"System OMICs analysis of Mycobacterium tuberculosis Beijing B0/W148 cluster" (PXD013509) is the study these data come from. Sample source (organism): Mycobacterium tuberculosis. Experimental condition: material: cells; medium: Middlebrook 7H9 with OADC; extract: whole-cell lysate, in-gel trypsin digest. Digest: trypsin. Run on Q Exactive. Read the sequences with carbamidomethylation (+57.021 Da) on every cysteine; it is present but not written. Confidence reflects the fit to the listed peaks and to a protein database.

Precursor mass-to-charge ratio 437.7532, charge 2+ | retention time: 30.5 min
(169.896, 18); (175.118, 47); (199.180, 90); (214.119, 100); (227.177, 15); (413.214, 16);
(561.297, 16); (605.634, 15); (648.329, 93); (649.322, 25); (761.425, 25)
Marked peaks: 175.118 (y1); 199.180 (a2); 227.177 (b2); 561.297 (y5); 648.329 (y6)
First choice: LLSSGLER
Chance of being right: 99%
Mods: none; Explained intensity: 57%; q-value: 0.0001; Protein's organism: Mycobacterium tuberculosis